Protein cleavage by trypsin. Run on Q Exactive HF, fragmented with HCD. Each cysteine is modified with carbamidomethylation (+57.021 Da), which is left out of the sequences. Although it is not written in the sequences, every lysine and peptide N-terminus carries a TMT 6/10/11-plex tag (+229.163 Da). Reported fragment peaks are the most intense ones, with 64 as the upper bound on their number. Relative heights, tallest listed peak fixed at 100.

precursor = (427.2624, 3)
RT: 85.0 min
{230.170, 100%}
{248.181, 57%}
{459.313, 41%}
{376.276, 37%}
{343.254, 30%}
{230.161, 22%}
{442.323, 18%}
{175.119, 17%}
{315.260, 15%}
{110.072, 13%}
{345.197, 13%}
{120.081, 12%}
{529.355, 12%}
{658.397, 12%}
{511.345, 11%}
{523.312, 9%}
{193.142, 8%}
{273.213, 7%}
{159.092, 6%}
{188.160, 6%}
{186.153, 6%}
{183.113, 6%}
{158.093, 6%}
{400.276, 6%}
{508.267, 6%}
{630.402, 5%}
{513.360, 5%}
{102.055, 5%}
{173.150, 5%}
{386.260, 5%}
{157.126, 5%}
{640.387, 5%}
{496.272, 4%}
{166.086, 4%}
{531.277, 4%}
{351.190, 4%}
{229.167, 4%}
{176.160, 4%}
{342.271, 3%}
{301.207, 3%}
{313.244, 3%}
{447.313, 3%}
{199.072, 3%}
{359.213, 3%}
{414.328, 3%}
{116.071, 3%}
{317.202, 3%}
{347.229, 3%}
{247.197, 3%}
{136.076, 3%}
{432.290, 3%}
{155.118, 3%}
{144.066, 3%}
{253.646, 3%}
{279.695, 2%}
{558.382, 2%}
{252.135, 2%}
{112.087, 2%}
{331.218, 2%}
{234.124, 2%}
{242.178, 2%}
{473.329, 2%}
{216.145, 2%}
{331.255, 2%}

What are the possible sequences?
IVSEVM(+15.99)K
Estimated probability: 99%
Could also be: none close

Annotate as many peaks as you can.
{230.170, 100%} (cleaved tag)
{248.181, 57%} (n/a)
{459.313, 41%} (y2-CH4SO)
{376.276, 37%} (y1)
{343.254, 30%} (b1)
{230.161, 22%} (n/a)
{442.323, 18%} (b2)
{175.119, 17%} (n/a)
{315.260, 15%} (a1)
{110.072, 13%} (n/a)
{345.197, 13%} (n/a)
{120.081, 12%} (n/a)
{529.355, 12%} (b3)
{658.397, 12%} (b4)
{511.345, 11%} (b3-H2O)
{523.312, 9%} (y2)
{193.142, 8%} (n/a)
{273.213, 7%} (n/a)
{159.092, 6%} (n/a)
{188.160, 6%} (n/a)
{186.153, 6%} (n/a)
{183.113, 6%} (n/a)
{158.093, 6%} (n/a)
{400.276, 6%} (n/a)
{508.267, 6%} (n/a)
{630.402, 5%} (a4)
{513.360, 5%} (n/a)
{102.055, 5%} (imm. E)
{173.150, 5%} (n/a)
{386.260, 5%} (n/a)
{157.126, 5%} (n/a)
{640.387, 5%} (b4-H2O)
{496.272, 4%} (n/a)
{166.086, 4%} (n/a)
{531.277, 4%} (n/a)
{351.190, 4%} (n/a)
{229.167, 4%} (n/a)
{176.160, 4%} (n/a)
{342.271, 3%} (n/a)
{301.207, 3%} (n/a)
{313.244, 3%} (n/a)
{447.313, 3%} (n/a)
{199.072, 3%} (n/a)
{359.213, 3%} (n/a)
{414.328, 3%} (a2)
{116.071, 3%} (n/a)
{317.202, 3%} (n/a)
{347.229, 3%} (n/a)
{247.197, 3%} (n/a)
{136.076, 3%} (n/a)
{432.290, 3%} (n/a)
{155.118, 3%} (n/a)
{144.066, 3%} (n/a)
{253.646, 3%} (y2-NH3++)
{279.695, 2%} (n/a)
{558.382, 2%} (y3-CH4SO)
{252.135, 2%} (n/a)
{112.087, 2%} (n/a)
{331.218, 2%} (n/a)
{234.124, 2%} (n/a)
{242.178, 2%} (n/a)
{473.329, 2%} (n/a)
{216.145, 2%} (n/a)
{331.255, 2%} (n/a)

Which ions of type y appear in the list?
y1 and y2.

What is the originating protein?
3-oxoacyl-[acyl-carrier-protein] reductase (EMIHUDRAFT_438770, R1CUW5), residues 239 to 245.